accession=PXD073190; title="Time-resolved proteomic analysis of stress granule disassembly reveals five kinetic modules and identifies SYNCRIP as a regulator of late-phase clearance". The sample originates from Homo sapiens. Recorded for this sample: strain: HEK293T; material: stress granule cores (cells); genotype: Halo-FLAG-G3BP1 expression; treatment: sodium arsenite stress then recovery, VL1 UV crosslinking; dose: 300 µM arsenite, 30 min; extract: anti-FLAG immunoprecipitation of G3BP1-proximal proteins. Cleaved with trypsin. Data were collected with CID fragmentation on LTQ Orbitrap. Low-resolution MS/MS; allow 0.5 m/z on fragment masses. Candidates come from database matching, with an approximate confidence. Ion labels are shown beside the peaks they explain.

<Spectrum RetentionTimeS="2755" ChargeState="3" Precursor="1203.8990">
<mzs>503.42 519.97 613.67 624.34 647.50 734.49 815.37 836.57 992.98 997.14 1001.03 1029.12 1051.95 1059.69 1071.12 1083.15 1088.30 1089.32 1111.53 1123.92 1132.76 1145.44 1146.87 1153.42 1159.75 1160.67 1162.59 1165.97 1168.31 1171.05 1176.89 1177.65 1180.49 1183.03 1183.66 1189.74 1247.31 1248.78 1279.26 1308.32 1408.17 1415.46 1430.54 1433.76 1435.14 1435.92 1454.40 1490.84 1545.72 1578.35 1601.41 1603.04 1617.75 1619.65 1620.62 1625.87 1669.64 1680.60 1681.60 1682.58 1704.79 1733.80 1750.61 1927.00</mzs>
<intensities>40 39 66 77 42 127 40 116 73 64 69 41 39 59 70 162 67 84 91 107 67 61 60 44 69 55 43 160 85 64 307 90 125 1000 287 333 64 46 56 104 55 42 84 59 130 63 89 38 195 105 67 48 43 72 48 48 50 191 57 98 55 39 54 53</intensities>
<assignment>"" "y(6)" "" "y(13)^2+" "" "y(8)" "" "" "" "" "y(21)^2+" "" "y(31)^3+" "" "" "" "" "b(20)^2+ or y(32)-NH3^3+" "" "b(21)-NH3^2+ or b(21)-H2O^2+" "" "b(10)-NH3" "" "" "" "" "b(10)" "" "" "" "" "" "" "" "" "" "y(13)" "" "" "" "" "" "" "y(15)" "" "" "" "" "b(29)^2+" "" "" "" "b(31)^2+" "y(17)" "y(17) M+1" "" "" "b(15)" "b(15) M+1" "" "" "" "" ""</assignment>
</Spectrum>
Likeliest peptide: TLLEGEESRM[Oxidation]SGEC[Propionamide]APNVSVSVSTSHTTISGGGSR (35%)
Measured neutral mass: 3608.675 Da